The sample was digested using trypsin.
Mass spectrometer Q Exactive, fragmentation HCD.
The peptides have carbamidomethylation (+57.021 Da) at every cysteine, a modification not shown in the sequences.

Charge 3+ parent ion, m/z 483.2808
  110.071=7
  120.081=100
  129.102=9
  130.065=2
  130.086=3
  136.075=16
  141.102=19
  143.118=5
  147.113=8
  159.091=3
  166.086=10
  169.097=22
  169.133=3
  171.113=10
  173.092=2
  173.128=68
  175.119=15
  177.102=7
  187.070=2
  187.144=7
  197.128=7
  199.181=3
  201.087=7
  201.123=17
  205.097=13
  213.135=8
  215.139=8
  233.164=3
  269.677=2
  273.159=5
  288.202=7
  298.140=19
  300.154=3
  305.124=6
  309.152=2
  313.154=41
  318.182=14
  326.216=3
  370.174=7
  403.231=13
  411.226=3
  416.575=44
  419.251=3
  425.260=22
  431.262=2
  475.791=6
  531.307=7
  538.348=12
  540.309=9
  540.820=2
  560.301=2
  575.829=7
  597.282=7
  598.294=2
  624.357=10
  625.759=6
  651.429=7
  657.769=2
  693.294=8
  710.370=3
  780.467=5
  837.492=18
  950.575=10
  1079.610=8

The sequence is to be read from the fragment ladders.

The precursor m/z of 483.2808 at charge 3+ translates to a neutral mass of 1446.821 Da.

Start at 19.018 (water plus a proton) and follow the y series from the C-terminus:
y1 175.119: +156.101 = R
y2 288.202: +113.083 = L/I
y3 425.260: +137.058 = H
y4 538.348: +113.088 = L/I
y5 651.429: +113.081 = L/I
y6 780.467: +129.038 = E
y7 837.492: +57.025 = G
y8 950.575: +113.083 = L/I
y9 1079.610: +129.035 = E
From the end of the y ladder to the whole peptide (MH+): 368.22 = a gap (residues unknown)

Reading, N- to C-terminus: (368.22 Da)ELGELLHLR (unresolved stretches are given as masses). Each L may be isoleucine.

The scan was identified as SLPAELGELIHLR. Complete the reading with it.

368.22 Da is SLPA, whose residues add up to 368.206.
The whole peptide comes to 1446.819 Da, against 1446.821 measured.

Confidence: 99%
Interpreted peaks: {"110.071": "immonium H", "173.128": "a2", "175.119": "y1", "201.123": "b2", "213.135": "y3^2", "269.677": "y4^2", "288.202": "y2", "298.140": "internal PAE", "300.154": "internal ELG", "326.216": "y5^2", "416.575": "y11^3", "419.251": "y7^2", "425.260": "y3", "475.791": "y8^2", "531.307": "y9-H2O^2", "538.348": "y4", "540.309": "y9^2", "575.829": "y10^2", "597.282": "internal PAELGE", "624.357": "y11^2", "651.429": "y5", "780.467": "y6", "837.492": "y7", "950.575": "y8", "1079.610": "y9"}